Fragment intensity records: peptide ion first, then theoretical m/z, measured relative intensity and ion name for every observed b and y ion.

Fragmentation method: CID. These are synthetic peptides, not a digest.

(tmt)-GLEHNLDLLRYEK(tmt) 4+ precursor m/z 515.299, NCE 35
287.192,10 "b1+"
333.692,630 "b4++"
334.694,60 "y3++"
376.276,110 "y1+"
390.714,890 "b5++"
400.276,70 "b2+"
412.745,50 "y4++"
426.925,10 "y8+++"
447.256,260 "b6++"
464.272,60 "b10+++"
464.940,40 "y9+++"
469.287,120 "y5++"
504.769,230 "b7++"
505.318,310 "y2+"
525.829,580 "y6++"
529.318,440 "b3+"
553.640,10 "y11+++"
561.311,70 "b8++"
583.343,500 "y7++"
639.885,930 "y8++"
666.377,90 "b4+"
668.382,50 "y3+"
695.904,40 "b10++"
696.906,1000 "y9++"
765.435,20 "y10++"
829.957,10 "y11++"

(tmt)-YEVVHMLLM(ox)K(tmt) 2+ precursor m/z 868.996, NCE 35
376.276,376 "y1+"
393.234,118 "b1+"
440.764,11 "y5++"
494.760,97 "b6++"
509.293,11 "y6++"
522.276,591 "b2+"
523.311,365 "y2+"
551.302,32 "b7++"
558.827,21 "y7++"
608.361,21 "y8++"
621.345,731 "b3+"
636.395,258 "y3+"
672.883,54 "y9++"
681.362,21 "b9++"
720.413,1000 "b4+"
749.479,290 "y4+"
857.472,473 "b5+"
880.520,151 "y5+"
988.512,441 "b6+"
1017.579,645 "y6+"
1101.596,591 "b7+"
1116.647,344 "y7+"
1214.681,441 "b8+"
1215.715,290 "y8+"
1344.758,172 "y9+"
1361.716,151 "b9+"

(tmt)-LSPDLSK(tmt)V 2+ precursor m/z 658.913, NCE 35
343.254,1000 "b1+"
430.286,190 "b2+"
444.274,10 "y6++"
475.344,70 "y2+"
487.790,10 "y7++"
527.339,50 "b3+"
562.376,70 "y3+"
600.374,370 "b7++"
642.366,360 "b4+"
675.460,370 "y4+"
755.450,30 "b5+"
790.487,30 "y5+"
842.482,20 "b6+"
887.540,310 "y6+"
974.572,280 "y7+"

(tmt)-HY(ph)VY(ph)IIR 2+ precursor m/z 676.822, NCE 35
288.203,240 "y2+"
367.229,230 "b1+"
401.287,120 "y3+"
476.682,350 "b4++"
493.711,110 "y6++"
533.224,240 "b5++"
589.766,100 "b6++"
610.259,180 "b2+"
644.317,1000 "y4+"
709.327,140 "b3+"
743.385,110 "y5+"
952.357,170 "b4+"
986.415,430 "y6+"
1065.441,530 "b5+"
1178.525,550 "b6+"

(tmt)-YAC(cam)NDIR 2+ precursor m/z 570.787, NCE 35
175.119,50 "y1+"
288.203,760 "y2+"
393.234,30 "b1+"
464.271,20 "b2+"
624.301,10 "b3+"
738.344,10 "b4+"
748.341,20 "y6+"
853.371,1000 "b5+"
966.455,30 "b6+"